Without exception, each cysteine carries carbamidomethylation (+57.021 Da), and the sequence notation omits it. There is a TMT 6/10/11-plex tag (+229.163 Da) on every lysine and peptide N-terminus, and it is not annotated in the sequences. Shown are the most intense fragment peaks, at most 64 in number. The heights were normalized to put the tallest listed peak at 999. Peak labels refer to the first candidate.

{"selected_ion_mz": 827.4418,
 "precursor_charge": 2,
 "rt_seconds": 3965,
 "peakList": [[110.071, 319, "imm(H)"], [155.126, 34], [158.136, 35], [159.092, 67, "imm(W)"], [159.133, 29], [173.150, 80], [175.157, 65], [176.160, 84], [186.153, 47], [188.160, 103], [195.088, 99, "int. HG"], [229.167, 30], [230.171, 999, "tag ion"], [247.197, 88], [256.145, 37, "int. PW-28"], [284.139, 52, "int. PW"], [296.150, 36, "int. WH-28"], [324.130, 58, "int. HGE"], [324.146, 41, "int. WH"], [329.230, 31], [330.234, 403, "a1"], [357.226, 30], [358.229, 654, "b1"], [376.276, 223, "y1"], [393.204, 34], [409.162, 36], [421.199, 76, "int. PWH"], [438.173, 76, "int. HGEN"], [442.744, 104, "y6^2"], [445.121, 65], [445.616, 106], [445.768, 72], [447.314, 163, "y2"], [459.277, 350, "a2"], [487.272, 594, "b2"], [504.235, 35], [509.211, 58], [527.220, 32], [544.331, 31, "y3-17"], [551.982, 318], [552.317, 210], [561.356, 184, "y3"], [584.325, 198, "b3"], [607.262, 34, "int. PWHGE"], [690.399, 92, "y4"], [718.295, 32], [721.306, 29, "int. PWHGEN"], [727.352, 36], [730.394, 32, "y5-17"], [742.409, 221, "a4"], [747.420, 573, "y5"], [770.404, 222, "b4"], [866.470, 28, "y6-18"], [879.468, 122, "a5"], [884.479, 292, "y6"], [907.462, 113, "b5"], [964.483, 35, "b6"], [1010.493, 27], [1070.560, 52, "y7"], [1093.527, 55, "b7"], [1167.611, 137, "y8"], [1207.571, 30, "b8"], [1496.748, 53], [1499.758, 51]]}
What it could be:
1. QEPWHGENAK (99%)
Share of listed intensity explained: 79%
Source protein: Semenogelin-1 (SEMG1, P04279)
Position in protein: 395-404

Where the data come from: The biological source of the sample is Homo sapiens. Peptides were produced with trypsin as the protease. MS/MS on LTQ Orbitrap Velos, fragmentation by HCD.